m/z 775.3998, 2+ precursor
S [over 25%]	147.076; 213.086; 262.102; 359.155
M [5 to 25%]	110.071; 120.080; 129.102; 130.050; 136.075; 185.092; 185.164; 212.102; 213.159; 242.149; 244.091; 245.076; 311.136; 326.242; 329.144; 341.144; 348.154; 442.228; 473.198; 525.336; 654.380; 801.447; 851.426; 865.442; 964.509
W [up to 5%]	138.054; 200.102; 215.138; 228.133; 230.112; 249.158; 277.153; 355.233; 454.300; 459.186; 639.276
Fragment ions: y1 +Q 147.076; y2 +D 262.102; y3 +P 359.155; y4 +N 473.198; b2 +VI 213.159; b3 +I 326.242; b4 +Q 454.300; b5 +A 525.336; b6 +E 654.380; b7 +F 801.447; b8 +Y 964.509; y1-NH3 130.050; y2-H2O 244.091; y2-NH3 245.076; y3-H2O 341.144; a2 185.164; internal PD-CO 185.092; internal QA 200.102; internal NP 212.102; internal PD 213.086; internal LN 228.133; internal IQ 242.149; internal YL-CO 249.158; internal YL 277.153; internal FY 311.136; internal QAE 329.144; internal AEF 348.154; internal IIQ 355.233; internal IQAE 442.228; immonium F 120.080; immonium Y 136.075
Assignment: VIIQAEFYLNPDQ
ID confidence: 0.99
Modifications: none; Mass error: +1.7 ppm; Explained intensity: 87%; Backbone bonds with an ion: 11 of 12; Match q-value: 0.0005; Protein match: HLA class II histocompatibility antigen, DR alpha chain (HLA-DRA, P01903); Residues: 31-43; Stretches of unproven order: V1-I2

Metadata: This sample is of Homo sapiens origin. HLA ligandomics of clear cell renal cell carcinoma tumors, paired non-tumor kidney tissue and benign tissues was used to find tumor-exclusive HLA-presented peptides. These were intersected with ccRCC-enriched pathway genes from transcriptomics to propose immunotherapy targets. Conditions of this sample: material: tumor tissue; clinical group: clear cell renal cell carcinoma; extract: HLA class II peptides (Tü39 and L243 immunoprecipitation). Protease: none. MS instrument: LTQ Orbitrap | fragmentation: HCD.